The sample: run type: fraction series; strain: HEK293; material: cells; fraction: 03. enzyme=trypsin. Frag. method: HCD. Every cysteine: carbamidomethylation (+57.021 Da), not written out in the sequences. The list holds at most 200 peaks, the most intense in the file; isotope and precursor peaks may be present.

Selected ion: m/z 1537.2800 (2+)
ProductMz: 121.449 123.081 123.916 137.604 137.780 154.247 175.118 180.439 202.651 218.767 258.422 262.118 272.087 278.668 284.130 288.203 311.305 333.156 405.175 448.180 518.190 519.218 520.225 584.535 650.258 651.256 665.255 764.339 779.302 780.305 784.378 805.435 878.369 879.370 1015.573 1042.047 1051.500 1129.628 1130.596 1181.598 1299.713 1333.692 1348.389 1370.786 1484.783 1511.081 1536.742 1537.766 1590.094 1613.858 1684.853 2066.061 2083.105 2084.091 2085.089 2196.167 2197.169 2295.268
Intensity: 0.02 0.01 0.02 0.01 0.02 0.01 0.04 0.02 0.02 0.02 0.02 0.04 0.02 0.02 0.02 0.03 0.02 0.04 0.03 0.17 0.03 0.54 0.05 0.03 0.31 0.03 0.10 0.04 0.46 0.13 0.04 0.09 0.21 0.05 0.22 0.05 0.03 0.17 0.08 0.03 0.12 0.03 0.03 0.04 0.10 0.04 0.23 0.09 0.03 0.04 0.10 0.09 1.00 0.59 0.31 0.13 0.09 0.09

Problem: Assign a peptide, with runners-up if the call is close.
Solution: [Carbamyl]-AFADAMEVIPSTLAENAGLNPISTVTELR [99%]

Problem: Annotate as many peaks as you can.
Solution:
- 175.12: y1
- 262.12: b2
- 288.20: y2
- 333.16: b3
- 405.18: internal-FADA
- 448.18: b4
- 519.22: b5
- 520.23: b5 13C
- 650.26: b6
- 651.26: b6 13C
- 779.30: b7
- 780.31: b7 13C
- 805.44: y7
- 878.37: b8
- 879.37: b8 13C
- 1015.57: y9
- 1042.05: y20^2+
- 1129.63: y10
- 1299.71: y12
- 1370.79: y13
- 1484.78: y14
- 1613.86: y15
- 1684.85: y16
- 2066.06: y20-NH3
- 2083.11: y20
- 2084.09: y20 13C
- 2085.09: y20 13C2
- 2196.17: y21
- 2197.17: y21 13C
- 2295.27: y22

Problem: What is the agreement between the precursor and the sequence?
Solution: theoretical_mz=1537.2792; error=+0.5 ppm.